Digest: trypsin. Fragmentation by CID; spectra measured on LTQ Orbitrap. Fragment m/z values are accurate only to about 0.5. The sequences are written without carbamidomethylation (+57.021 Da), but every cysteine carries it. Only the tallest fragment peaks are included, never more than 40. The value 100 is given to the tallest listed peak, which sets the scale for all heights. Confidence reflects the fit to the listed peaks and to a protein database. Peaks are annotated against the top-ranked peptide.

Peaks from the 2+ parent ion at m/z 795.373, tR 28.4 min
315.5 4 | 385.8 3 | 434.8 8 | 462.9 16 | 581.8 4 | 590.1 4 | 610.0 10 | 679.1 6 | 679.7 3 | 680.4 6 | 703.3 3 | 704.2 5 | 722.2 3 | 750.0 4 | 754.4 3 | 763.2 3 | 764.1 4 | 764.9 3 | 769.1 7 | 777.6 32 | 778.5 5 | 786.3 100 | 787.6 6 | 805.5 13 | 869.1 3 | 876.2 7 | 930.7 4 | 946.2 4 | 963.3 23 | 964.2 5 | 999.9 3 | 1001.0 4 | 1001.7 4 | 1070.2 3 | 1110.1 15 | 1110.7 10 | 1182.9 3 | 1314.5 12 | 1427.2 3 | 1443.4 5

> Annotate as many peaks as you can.
* 462.9 = b4-NH3
* 590.1 = y5
* 610.0 = b5-NH3
* 704.2 = y6
* 786.3 = precursor-H2O^2
* 805.5 = y7
* 869.1 = b8-NH3
* 876.2 = y8
* 946.2 = y9-NH3
* 963.3 = y9
* 964.2 = y9 iso1
* 1070.2 = b10-NH3
* 1110.1 = y10
* 1314.5 = y12

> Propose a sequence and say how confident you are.
QM(ox)GFFSATNSENLK (prob. 0.99)

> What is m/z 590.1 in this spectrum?
For m/z 590.1, the assignment is y5: the last 5 residues (SENLK), charge 1+.